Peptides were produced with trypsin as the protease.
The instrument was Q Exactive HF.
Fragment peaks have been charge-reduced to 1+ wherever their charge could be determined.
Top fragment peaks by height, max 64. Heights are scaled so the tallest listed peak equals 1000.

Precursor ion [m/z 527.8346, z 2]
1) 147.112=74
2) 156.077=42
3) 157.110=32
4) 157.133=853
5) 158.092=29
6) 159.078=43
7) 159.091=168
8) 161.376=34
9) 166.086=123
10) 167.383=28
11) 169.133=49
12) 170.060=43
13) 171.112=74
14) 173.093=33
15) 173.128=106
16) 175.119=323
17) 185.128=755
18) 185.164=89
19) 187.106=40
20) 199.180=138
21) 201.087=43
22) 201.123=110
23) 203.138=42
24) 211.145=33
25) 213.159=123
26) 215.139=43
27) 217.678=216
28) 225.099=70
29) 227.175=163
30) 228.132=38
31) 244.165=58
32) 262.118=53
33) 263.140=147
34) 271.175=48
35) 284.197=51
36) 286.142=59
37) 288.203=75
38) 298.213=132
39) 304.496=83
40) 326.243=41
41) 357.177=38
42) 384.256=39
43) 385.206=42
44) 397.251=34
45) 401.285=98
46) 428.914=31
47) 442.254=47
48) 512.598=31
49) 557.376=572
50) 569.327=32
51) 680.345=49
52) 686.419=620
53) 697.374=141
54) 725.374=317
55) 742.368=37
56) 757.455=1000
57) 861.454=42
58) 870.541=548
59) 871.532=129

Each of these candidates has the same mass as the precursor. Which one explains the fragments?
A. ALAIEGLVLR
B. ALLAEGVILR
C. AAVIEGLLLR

The answer is B.

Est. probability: 99%
Fragment matches:
  757.46 y7
  157.13 a2
  185.13 b2
  686.42 y6
  557.38 y5
  870.54 y8
  175.12 y1
  227.18 int(LL)
  199.18 int(LL-CO)
  298.21 b3
  213.16 int(VI)
  401.29 y3
  185.16 int(VI-CO)
  288.20 y2
  286.14 int(EGV)
  271.18 y2-NH3
  201.09 int(AE)
  326.24 int(VIL)
  384.26 y3-NH3
  357.18 int(AEGV)
  173.09 int(AE-CO)
  158.09 y1-NH3